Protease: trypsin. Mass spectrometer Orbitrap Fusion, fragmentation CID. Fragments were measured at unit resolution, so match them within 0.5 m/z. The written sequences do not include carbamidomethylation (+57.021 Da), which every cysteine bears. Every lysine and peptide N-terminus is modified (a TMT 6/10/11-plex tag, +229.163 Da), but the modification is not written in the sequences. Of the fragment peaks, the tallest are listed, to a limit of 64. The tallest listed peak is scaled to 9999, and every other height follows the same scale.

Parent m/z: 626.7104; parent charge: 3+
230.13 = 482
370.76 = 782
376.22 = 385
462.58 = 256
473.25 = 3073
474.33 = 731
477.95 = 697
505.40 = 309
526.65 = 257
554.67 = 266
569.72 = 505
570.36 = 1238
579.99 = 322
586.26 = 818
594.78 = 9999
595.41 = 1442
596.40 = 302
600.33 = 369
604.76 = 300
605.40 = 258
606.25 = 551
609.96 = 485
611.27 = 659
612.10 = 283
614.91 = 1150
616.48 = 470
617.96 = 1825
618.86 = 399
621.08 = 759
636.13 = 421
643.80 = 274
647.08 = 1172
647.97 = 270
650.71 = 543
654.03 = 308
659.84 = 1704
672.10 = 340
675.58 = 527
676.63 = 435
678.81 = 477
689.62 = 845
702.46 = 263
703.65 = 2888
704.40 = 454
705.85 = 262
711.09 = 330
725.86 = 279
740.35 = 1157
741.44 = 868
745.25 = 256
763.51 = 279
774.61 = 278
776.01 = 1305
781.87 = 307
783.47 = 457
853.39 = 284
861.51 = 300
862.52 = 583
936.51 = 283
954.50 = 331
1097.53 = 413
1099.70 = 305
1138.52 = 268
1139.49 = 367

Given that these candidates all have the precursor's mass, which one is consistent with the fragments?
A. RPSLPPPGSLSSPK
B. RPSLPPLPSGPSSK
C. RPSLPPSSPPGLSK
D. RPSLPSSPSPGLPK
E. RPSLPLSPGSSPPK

D
Ion types: b and y; matched: 7 for A, 5 for B, 3 for C, 16 for D and 5 for E.

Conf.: 99%
Ions assigned:
376.22 → y1
473.25 → y2
586.26 → y3
740.35 → y5
570.36 → b3
954.50 → b7
1138.52 → b9
569.72 → b9^2+
647.08 → b11^2+
703.65 → b12^2+
689.62 → y12-18^2+ or y12-17^2+
474.33 → y2 isotope